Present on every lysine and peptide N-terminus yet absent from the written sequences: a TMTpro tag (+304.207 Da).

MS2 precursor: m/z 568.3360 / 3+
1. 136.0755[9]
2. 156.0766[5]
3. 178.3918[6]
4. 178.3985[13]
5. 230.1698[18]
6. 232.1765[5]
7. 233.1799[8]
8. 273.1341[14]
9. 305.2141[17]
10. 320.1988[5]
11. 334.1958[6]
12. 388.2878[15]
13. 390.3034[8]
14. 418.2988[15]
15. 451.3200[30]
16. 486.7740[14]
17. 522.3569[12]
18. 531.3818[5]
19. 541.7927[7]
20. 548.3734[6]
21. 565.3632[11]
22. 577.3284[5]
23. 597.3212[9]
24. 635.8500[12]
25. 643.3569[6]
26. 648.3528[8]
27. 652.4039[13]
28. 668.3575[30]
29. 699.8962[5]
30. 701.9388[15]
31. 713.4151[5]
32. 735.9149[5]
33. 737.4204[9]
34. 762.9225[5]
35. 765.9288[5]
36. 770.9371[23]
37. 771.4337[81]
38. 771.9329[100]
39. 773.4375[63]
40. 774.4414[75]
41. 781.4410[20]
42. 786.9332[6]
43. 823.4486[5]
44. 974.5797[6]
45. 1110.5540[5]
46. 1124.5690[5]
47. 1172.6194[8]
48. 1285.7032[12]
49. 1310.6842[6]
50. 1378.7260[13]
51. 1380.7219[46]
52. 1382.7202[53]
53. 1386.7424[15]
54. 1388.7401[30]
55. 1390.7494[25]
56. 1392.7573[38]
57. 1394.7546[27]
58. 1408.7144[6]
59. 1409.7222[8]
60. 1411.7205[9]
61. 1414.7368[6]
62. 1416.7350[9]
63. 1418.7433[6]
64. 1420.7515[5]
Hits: no confident match
Neutral mass: 1701.986 Da

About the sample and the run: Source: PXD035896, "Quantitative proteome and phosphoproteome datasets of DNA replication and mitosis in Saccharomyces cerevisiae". Taxonomy: Saccharomyces cerevisiae. Sample conditions: strain: W303; material: cells; genotype: wild type; medium: YEPD (yeast extract, peptone, glucose); method: TMT isobaric labelling. The proteins had been digested by trypsin. Fragmentation type: HCD.